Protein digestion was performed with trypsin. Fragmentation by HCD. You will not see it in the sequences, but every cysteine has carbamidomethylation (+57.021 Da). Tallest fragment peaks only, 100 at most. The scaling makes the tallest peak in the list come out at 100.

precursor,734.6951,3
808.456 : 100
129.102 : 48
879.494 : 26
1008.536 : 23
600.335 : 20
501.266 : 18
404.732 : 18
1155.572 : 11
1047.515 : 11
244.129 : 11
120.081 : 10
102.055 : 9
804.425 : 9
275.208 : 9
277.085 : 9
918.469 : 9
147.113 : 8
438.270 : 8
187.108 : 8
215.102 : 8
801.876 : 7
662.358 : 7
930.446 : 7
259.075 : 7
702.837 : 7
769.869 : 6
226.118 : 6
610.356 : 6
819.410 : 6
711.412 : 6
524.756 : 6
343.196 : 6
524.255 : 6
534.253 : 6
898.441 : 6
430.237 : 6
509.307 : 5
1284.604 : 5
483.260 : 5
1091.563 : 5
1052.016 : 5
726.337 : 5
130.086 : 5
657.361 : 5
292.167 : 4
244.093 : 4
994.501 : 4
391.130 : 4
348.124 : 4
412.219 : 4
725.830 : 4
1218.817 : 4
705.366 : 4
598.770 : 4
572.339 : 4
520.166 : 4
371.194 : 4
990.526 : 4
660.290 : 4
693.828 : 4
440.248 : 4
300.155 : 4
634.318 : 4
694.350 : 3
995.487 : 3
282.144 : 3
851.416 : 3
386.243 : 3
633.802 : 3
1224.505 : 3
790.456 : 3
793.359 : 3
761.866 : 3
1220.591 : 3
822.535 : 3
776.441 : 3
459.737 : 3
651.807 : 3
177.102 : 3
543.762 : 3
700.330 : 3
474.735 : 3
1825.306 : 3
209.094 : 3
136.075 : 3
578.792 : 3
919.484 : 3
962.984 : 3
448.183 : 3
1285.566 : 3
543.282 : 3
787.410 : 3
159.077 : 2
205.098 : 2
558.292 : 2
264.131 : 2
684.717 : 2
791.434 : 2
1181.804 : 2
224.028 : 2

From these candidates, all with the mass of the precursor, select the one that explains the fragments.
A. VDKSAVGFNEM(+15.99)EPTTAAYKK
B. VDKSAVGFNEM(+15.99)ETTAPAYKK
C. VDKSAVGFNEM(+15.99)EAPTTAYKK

The answer is C. b and y ions matched: 25 for A, 25 for B and 28 for C.

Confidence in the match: near certain
Annotation: 102.055 -> imm(E) | 120.081 -> imm(F) | 129.102 -> y1-H2O | 130.086 -> y1-NH3 | 136.075 -> imm(Y) | 147.113 -> y1 | 159.077 -> SA internal | 177.102 -> GF-CO internal | 187.108 -> a2 | 205.098 -> GF internal | 215.102 -> b2 | 244.093 -> NE internal | 244.129 -> DK internal | 259.075 -> EM(+15.99)-H2O internal | 275.208 -> y2 | 277.085 -> EM(+15.99) internal | 282.144 -> PTT-H2O internal | 292.167 -> YK internal | 300.155 -> PTT internal | 343.196 -> b3 | 348.124 -> M(+15.99)EA internal | 371.194 -> APTT internal | 386.243 -> KSAV internal | 391.130 -> NEM(+15.99) internal | 404.732 -> y7^2+ | 412.219 -> b4-H2O | 438.270 -> y3 | 440.248 -> y8^2+ | 448.183 -> GFNE internal | 459.737 -> b9^2+ | 483.260 -> b5-H2O | 501.266 -> b5 | 509.307 -> y4 | 524.255 -> b10^2+ | 524.756 -> b10^2+ isotope | 534.253 -> PTTAY internal | 572.339 -> a6 | 600.335 -> b6 | 610.356 -> y5 | 633.802 -> y11-H2O^2+ | 657.361 -> b7 | 711.412 -> y6 | 790.456 -> y7-H2O | 791.434 -> y7-NH3 | 793.359 -> y14-NH3^2+ | 801.876 -> y14^2+ | 804.425 -> b8 | 808.456 -> y7 | 819.410 -> y15-CH4SO^2+ | 851.416 -> y15^2+ | 879.494 -> y8 | 898.441 -> y17-CH4SO^2+ | 918.469 -> b9 | 930.446 -> y17^2+ | 990.526 -> y9-H2O | 994.501 -> y18^2+ | 1008.536 -> y9 | 1047.515 -> b10 | 1052.016 -> y19^2+ | 1155.572 -> y10 | 1284.604 -> y11